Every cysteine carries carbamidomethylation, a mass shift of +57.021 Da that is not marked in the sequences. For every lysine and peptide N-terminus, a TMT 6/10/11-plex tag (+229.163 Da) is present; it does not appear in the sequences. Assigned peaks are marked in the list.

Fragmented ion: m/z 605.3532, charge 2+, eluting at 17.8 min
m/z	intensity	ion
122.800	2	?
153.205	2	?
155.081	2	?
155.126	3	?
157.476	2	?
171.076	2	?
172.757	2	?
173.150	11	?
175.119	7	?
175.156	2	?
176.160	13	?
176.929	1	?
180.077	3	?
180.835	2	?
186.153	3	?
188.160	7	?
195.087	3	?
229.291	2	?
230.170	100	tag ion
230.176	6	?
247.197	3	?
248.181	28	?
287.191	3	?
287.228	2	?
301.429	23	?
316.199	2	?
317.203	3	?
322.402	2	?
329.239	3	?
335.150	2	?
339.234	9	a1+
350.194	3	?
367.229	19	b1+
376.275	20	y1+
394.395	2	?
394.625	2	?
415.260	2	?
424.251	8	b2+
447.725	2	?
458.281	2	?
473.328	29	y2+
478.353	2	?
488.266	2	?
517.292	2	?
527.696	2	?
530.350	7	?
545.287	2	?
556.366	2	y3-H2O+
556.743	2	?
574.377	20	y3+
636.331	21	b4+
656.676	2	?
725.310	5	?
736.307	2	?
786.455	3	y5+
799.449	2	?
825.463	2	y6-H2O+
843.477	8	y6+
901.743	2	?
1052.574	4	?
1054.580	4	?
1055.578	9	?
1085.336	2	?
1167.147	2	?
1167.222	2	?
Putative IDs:
1. HGPDTPK | 98%
PTMs: only the fixed ones
Molecular formula: C48[13C]8H90N12[15N]2O15
Calculated monoisotopic mass: 1208.6919 Da
Precursor mass error: -0.1 ppm
Bond coverage: 5 of 6
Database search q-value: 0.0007
From protein: Hamartin (Tsc1, Q9EP53)
Species: Mus musculus
Neutral mass: 1208.692 Da
Order not fixed by the main ion series: P3-D4

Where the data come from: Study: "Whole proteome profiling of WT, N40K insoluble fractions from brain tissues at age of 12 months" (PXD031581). Source organism: Mus musculus. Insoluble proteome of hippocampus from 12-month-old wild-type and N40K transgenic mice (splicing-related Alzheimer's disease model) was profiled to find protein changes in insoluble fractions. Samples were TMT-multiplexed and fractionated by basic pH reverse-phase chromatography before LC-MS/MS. Experimental condition: run type: fraction series; material: hippocampus; time: 12 months of age; extract: RIPA-insoluble fraction (8 M urea, 2% SDS); tmt mix: wild type and N40K transgenic; fraction: 34. Peptides were generated by digestion with trypsin. Instrument = Q Exactive HF; fragmentation = HCD.